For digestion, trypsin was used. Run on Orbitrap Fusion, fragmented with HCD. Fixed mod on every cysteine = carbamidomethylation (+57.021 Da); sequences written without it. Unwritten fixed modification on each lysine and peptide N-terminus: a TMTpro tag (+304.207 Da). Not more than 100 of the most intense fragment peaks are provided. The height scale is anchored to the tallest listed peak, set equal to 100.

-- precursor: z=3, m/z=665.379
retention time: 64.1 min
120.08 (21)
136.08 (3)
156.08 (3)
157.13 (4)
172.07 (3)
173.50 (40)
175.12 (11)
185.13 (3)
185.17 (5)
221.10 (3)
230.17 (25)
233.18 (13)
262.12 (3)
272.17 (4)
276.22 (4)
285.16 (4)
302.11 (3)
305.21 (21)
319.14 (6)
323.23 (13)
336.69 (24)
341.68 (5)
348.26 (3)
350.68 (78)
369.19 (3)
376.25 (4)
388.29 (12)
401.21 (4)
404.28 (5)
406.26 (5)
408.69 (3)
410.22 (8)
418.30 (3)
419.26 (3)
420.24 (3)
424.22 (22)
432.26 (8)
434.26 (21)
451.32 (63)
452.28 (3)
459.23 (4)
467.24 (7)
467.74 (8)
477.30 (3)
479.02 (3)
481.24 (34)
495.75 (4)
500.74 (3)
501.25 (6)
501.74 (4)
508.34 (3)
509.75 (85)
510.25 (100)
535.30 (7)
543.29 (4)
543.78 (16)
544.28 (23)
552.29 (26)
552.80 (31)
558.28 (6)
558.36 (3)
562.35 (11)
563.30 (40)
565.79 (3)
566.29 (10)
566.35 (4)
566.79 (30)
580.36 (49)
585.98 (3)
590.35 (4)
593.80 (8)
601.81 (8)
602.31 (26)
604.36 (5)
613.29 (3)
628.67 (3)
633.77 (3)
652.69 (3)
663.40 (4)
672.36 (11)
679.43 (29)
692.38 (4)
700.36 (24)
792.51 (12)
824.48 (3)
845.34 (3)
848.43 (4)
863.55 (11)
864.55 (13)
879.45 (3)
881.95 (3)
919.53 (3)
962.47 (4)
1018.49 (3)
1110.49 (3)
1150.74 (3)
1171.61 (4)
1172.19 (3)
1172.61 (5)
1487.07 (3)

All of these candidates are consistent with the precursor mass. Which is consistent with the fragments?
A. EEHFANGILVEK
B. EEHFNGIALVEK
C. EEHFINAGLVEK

It is B, EEHFNGIALVEK. Totals of matched b and y ions: 10 for A, 15 for B and 10 for C.

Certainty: 99%
Marked peaks: immonium F 120.08, int(IA-CO) 157.13, int(NG) 172.07, int(IA) 185.13, int(FN) 262.12, int(NGI) 285.16, whole tag 305.21, int(FNG) 319.14, b3-H2O^2 341.68, b3^2 350.68, a1 406.26, b4^2 424.22, b1 434.26, y1 451.32, b5^2 481.24, b6-H2O^2 500.74, b6^2 509.75, b6^2 iso1 510.25, a2 535.30, y2-H2O 562.35, b2 563.30, b7^2 566.29, y2 580.36, b8^2 601.81, a3 672.36, y3 679.43, b3 700.36, y4 792.51, y5 863.55, b6 1018.49